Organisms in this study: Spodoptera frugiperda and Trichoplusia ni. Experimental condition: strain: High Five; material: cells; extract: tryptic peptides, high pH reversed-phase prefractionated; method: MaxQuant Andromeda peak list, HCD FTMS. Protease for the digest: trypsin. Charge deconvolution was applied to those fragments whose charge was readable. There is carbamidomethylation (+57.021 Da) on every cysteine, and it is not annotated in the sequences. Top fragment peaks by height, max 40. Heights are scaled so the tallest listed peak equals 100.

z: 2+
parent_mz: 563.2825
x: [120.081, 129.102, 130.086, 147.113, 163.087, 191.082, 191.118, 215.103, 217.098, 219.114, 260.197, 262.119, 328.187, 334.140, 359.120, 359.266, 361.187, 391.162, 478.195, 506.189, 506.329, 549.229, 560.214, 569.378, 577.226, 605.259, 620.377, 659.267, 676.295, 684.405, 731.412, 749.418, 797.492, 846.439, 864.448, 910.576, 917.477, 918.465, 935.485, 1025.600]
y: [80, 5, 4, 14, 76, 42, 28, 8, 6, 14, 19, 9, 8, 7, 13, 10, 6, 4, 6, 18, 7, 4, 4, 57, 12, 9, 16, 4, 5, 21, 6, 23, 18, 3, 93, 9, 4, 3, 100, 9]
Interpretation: (carb)-FADENFVLK
Conf.: strong, 85%
Mods: carbamylation on the N-terminus
Formula: C52H76N12O16
Calculated monoisotopic mass: 1124.5502 Da
Bond coverage: 7 of 8
Neutral mass: 1124.550 Da
Identified fragments: 147.113 = y1; 260.197 = y2; 359.266 = y3; 620.377 = y5; 749.418 = y6; 864.448 = y7; 935.485 = y8; 191.082 = b1; 262.119 = b2; 506.189 = b4; 129.102 = y1-H2O; 130.086 = y1-NH3; 731.412 = y6-H2O; 846.439 = y7-H2O; 917.477 = y8-H2O; 918.465 = y8-NH3; 163.087 = a1; 478.195 = a4; 359.120 = internal DEN; 361.187 = internal NFV; 391.162 = internal ENF; 120.081 = F immonium